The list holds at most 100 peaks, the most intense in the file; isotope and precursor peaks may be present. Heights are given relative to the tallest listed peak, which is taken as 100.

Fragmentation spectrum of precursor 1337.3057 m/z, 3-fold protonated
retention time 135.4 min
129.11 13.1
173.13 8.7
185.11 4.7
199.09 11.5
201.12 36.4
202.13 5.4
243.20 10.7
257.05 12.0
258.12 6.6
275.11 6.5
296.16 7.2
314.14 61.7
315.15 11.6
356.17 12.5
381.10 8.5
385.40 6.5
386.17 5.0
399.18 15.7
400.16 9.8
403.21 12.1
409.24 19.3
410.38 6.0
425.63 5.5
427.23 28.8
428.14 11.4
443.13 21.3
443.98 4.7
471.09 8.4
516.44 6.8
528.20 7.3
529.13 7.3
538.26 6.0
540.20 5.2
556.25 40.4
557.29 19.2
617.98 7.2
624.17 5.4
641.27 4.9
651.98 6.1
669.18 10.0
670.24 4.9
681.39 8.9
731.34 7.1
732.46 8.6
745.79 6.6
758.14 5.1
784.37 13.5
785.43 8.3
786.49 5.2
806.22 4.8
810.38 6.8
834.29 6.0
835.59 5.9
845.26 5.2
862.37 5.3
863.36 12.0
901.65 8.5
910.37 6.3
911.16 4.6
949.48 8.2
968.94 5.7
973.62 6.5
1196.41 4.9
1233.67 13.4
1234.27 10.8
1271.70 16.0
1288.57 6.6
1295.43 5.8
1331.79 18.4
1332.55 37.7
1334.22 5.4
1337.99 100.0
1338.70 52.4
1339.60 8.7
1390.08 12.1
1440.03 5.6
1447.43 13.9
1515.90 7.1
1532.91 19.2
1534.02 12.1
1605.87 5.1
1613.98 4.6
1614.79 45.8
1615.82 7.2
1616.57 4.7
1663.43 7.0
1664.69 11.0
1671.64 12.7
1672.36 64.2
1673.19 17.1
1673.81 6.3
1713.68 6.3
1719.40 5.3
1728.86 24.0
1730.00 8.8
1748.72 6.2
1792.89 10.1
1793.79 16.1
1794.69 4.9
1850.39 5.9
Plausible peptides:
1. EALIEIDYGDLC[Carbamidomethyl]EDLKDAQAEEEIKQEMNTLQQK 99%
Mods: carbamidomethylation on C12
Monoisotopic mass: 4008.8820 Da
Share of listed intensity explained: 27%
Cleavages seen: 12 of 33
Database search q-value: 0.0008
Protein: Structural maintenance of chromosomes protein 1A (Smc1a, Q9CU62)
Position in protein: 976-1009
Neutral mass: 4008.895 Da
Order not shown by the fragments: E1-A2, Y8-L11, C12-E21, E22-E27, N29-L31, Q33-K34
Fragment ions: 129.11: y1-H2O, 173.13: a2, 201.12: b2, 275.11: y2, 296.16: b3-H2O, 314.14: b3, 403.21: y3, 409.24: b4-H2O, 410.38: b4-H2O M+1, 427.23: b4, 428.14: b4 M+1, 538.26: b5-H2O, 556.25: b5, 557.29: b5 M+1, 641.27: a6, 731.34: y6, 784.37: b7, 785.43: b7 M+1, 862.37: y7, 1196.41: b21++, 1390.08: y23++, 1613.98: y27++, 1671.64: y28++

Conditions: Material from Mus musculus was analysed. Recorded for this sample: material: cells; treatment: bait: wild-type EGFP-ANKRD11. Protein digestion was performed with trypsin. Fragmentation | HCD. MS2 resolution: low (0.5 m/z tolerance).